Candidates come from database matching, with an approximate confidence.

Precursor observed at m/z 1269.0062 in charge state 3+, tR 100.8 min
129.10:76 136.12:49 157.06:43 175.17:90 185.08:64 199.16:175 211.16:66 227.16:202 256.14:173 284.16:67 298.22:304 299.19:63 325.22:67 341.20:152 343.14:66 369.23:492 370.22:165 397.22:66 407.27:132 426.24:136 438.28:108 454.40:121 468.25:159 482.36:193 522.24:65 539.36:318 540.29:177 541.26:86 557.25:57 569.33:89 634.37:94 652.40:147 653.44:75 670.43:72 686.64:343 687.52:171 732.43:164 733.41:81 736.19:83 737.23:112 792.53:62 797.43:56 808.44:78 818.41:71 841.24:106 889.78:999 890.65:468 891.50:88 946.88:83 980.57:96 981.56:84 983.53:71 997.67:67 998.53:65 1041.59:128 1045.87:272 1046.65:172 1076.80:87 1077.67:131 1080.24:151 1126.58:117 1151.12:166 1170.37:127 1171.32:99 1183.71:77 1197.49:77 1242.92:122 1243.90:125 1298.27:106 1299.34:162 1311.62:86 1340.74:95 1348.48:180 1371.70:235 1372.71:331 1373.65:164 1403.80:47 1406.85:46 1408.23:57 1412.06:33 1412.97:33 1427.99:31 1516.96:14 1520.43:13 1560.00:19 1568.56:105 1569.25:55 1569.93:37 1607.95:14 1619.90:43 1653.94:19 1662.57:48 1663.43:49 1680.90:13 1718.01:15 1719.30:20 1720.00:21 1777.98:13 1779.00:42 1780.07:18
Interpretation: LIAALSTPSQQVQESVASCLPPLVPAVKEDAGGMIQ[+0.9840]R - 40%; alternatively LIAALSTPSQQVQESVASCLPPLVPAVKEDAGGMIQR isolated at M+1 - 10%; alternatively LIAALSTPSQ[+0.9840]QVQESVASCLPPLVPAVKEDAGGMIQR - 10%
Observed mass: 3803.997 Da
Annotated peaks, taking the likeliest candidate:
y1	175.17
y7	733.41
y13	1372.71
y13^2	686.64
y17	1779.00
y17^2	889.78
y18^2	946.88
y20^2	1041.59
y22^2	1126.58
y23^2	1170.37
y26^2	1348.48
y30^2	1568.56
y30^3	1045.87
y32^2	1662.57
b2	227.16
b3	298.22
b4	369.23
b4^2	185.08
b5	482.36
b6	569.33
b7	670.43
y1-H2O	157.06
b7-H2O	652.40
a2	199.16
b4 13C	370.22
b7-H2O 13C	653.44
y13 13C	1373.65
y17 13C	1780.07

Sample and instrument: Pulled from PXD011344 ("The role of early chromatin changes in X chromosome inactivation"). Source species: Mus musculus. Sample conditions: strain: TX1072 female embryonic stem cell line or derived clone; material: embryonic stem cell nuclear extract; extract: anti-FLAG immunoprecipitation, on-bead digest. Protein cleavage by trypsin. For these measurements the instrument was Orbitrap Fusion and fragmentation was done by HCD. Fragment m/z values are accurate only to about 0.5.